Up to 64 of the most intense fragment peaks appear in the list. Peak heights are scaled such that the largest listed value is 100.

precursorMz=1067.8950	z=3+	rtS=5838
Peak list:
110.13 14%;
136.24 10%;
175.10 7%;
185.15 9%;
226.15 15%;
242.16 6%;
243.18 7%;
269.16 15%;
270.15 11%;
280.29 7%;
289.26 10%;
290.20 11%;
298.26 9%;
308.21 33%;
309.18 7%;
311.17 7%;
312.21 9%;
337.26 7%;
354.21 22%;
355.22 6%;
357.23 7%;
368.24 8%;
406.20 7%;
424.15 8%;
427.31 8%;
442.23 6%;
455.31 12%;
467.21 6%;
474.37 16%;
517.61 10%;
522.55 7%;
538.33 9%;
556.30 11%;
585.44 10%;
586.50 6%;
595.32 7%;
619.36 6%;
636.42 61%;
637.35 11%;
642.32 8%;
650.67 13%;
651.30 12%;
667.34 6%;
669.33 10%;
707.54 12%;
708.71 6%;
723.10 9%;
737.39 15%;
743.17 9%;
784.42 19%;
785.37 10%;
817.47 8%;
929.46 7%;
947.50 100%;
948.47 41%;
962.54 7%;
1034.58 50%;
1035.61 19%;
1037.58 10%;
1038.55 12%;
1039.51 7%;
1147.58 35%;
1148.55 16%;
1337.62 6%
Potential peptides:
1) GLHFTLDYPQQLAESGPSILSPLTPHINR 50%
2) GLHFTLDYPQQLAESGPSLLSPLTPHINR 50%
Fragment ions (top candidate):
Imm-H	110.13
Imm-Y	136.24
y1	175.10
a3	280.29
y2	289.26
b3-18	290.20
b3	308.21
a4	427.31
b4	455.31
b8^2+ or y8^2+	474.37
b5-18	538.33
b5	556.30
y5-17	619.36
y5	636.42
y5 isotope	637.35
b6-18 or b11^2+	651.30
b6	669.33
b12^2+	707.54
y13^2+	723.10
y6	737.39
b13^2+ or y14-17^2+	743.17
b7	784.42
b7 isotope	785.37
b8 or y8	947.50
b18-18^2+	962.54
y9	1034.58
y9 isotope	1035.61
y10	1147.58
y10 isotope	1148.55

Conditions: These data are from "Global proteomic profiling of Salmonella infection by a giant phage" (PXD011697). Recorded for this sample: organism: Salmonella enterica serovar Typhimurium; material: cells; medium: M9CA medium with glucose. The enzyme used for digestion was trypsin. The mass spectrometer used for acquisition was Orbitrap Fusion Lumos. Fragment masses are of low resolution, good to about 0.5 m/z.